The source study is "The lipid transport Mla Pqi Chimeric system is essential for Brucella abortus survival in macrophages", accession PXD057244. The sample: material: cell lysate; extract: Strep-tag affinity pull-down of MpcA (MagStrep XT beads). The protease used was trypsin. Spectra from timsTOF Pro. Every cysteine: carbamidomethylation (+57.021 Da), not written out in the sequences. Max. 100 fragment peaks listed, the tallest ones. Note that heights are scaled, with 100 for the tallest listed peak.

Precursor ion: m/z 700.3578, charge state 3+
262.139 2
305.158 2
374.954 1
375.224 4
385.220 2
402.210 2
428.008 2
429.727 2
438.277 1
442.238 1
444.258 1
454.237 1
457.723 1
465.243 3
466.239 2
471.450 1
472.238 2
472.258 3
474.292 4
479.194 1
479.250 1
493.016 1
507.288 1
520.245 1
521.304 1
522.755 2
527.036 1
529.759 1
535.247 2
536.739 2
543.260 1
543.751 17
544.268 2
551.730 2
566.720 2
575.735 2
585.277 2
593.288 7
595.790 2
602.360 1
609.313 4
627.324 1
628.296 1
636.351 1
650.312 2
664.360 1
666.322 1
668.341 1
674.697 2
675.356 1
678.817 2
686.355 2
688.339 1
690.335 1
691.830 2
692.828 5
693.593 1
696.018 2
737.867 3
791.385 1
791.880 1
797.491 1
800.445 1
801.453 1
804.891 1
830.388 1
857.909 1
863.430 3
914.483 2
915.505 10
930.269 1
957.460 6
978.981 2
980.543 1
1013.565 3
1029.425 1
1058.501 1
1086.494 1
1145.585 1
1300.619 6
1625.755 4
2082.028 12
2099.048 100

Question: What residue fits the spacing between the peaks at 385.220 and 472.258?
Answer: Gap 87.038: serine (S), residue mass 87.032.

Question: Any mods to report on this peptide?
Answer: No reportable modification.

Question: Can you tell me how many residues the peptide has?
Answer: Its length is 18 residues.

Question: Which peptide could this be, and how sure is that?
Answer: RLDSHGYQEVNTPQVLDK
Assignment confidence: 99%
Alternative assignments: n/a

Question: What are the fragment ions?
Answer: 2099.05: precursor | 543.75: b9^2 | 593.29: b10^2 | 957.46: b8 | 609.31: b5 | 1625.76: b14 | 375.22: y3 | 474.29: y4 | 472.26: b4 | 1013.57: y9 | 650.31: b11^2 | 691.83: b12-H2O^2 | 262.14: y2 | 305.16: b5^2 | 535.25: b9-NH3^2 | 914.48: y8 | 385.22: b3 | 444.26: a4 | 507.29: y9^2 | 627.32: y11-NH3^2 | 857.91: y15^2 | 454.24: b4-H2O | 1058.50: a9 | 800.45: y7 | 1086.49: b9 | 602.36: y5 | 666.32: b6

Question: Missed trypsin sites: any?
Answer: Missed sites: 1, after R1.

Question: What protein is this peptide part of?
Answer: Threonine--tRNA ligase (thrS, Q57D65), residues 287 to 304.

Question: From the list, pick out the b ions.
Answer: b3, b4, b5, b6, b8, b9, b10, b11 and b14.

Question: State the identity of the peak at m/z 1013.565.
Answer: m/z 1013.565 = y9; the last 9 residues (VNTPQVLDK), charge 1+.